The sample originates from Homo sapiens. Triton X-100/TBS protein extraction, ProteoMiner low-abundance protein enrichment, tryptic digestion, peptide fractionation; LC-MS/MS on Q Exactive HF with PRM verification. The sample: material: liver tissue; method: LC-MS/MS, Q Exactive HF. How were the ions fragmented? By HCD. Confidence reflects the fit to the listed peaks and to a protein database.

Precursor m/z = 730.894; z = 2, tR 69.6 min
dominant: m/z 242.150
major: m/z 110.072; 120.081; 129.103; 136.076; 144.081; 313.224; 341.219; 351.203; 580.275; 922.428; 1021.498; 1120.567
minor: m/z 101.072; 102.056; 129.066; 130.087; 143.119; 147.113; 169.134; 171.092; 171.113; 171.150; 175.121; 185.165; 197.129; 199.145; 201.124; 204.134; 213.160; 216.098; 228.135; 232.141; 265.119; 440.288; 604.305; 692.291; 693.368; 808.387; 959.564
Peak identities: y2 +KG at 204.134 | y3 +F at 351.203 | y6 +GGD at 580.275 | y8 +DL at 808.387 | y9 +N at 922.428 | y10 +V at 1021.498 | y11 +V at 1120.567 | b2 +GA at 129.066 | b3 +L at 242.150 | b4 +V at 341.219 | b5 +V at 440.288 | a2 at 101.072 | a4 at 313.224 | int. LG-CO at 143.119 | int. LG at 171.113 | int. VV-CO at 171.150 | int. LV-CO at 185.165 | int. VV at 199.145 | int. LV at 213.160 | int. LGG at 228.135 | F immonium at 120.081
Call: GALVVVNDLGGDFKG
Match probability: 99%
Modified residues: none; Elemental formula: C65H105N17O21; Intensity explained: 57%; Bonds covered: 9 of 14; Species: Homo sapiens